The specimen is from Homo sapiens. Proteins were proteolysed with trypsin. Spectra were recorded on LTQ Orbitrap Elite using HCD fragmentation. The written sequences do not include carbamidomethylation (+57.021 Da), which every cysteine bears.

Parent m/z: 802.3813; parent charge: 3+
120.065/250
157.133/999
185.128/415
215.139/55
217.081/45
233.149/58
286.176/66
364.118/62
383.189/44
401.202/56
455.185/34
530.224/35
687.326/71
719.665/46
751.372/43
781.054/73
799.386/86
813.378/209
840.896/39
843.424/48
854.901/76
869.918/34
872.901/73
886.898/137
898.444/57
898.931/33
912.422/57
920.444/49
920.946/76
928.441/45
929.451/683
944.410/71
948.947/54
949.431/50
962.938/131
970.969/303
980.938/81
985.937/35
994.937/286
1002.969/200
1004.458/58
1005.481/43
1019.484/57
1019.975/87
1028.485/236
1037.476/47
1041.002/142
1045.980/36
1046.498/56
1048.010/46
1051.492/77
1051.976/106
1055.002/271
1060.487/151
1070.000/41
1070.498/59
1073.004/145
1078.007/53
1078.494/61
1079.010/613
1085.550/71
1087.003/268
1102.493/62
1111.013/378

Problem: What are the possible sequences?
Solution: ALTDM[+15.9949]PQMRMELERPGGNEIT 99%

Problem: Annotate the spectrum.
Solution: [(120.07, "y1"), (233.15, "y2"), (687.33, "y7"), (843.42, "y8"), (1085.55, "y10"), (751.37, "y13(2+)"), (929.45, "y16(2+)"), (1002.97, "y17(2+)"), (1111.01, "y19(2+)"), (185.13, "b2"), (286.18, "b3"), (401.20, "b4"), (1060.49, "b9"), (1087.00, "b19(2+)"), (215.14, "y2-H2O"), (920.44, "y16-H2O(2+)"), (920.95, "y16-NH3(2+)"), (970.97, "y17-CH4SO(2+)"), (1051.98, "y18-NH3(2+)"), (1079.01, "y19-CH4SO(2+)"), (1102.49, "y19-NH3(2+)"), (383.19, "b4-H2O"), (530.22, "b5-H2O"), (1078.49, "b19-NH3(2+)"), (157.13, "a2"), (217.08, "int(TD)"), (364.12, "int(TDM[+15.9949])"), (455.19, "int(PGGNE)")]

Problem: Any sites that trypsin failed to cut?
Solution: The chain stayed uncut after R9, which makes 1.

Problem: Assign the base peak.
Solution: The peak at m/z 157.133 belongs to a2, i.e. the first 2 residues (AL), charge 1+, minus CO.

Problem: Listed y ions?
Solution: y1, y2, y7, y8, y10, y13, y16, y17 and y19.